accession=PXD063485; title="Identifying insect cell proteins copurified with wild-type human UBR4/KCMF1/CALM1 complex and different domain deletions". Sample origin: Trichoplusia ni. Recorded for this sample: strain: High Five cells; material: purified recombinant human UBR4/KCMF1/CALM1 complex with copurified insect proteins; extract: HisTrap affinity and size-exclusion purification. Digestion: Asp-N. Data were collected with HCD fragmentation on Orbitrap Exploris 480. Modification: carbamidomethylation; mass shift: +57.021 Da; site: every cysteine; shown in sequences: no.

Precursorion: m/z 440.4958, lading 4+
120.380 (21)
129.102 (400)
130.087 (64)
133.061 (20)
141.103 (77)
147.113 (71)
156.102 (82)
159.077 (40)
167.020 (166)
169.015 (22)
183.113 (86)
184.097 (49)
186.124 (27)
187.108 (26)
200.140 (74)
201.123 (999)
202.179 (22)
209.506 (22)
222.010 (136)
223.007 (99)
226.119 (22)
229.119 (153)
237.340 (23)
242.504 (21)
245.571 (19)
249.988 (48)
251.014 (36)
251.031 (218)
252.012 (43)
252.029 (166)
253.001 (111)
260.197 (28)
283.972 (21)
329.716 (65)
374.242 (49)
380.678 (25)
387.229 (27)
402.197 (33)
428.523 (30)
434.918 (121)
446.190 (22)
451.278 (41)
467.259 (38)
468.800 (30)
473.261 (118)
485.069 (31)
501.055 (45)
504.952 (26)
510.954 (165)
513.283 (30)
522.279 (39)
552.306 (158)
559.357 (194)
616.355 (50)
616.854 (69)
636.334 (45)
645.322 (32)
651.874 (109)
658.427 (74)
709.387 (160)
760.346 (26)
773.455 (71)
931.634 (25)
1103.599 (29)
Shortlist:
- DILDAKSDKDVGKNIK - 99%
Mods: none | Chemical formula: C75H131N21O27 | Theoretical neutral mass: 1757.9523 Da | Precursor mass error: +1.0 ppm | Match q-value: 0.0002 | Protein match: Uncharacterized protein LOC113502290 isoform X1 (LOC113502290, A0A7E5WHH4) | Location: 737-752 | Order not shown by the fragments: D1-I2, S7-D8, G12-K13
Peak assignments:
  201.123 a2
  129.102 y1-H2O
  559.357 y5
  510.954 y14³⁺
  709.387 y13²⁺
  552.306 y10²⁺
  229.119 b2
  434.918 y12³⁺
  473.261 y13³⁺
  651.874 y12²⁺
  658.427 y6
  200.140 int(AK)
  147.113 y1
  773.455 y7
  616.854 y11²⁺+i
  329.716 y6²⁺
  130.087 y1-NH3
  616.355 y11²⁺
  374.242 y3
  451.278 y8²⁺
  402.197 int(DAKS)
  1103.599 y10
  260.197 y2
  387.229 y7²⁺
  186.124 int(GK)
  446.190 int(SDKD)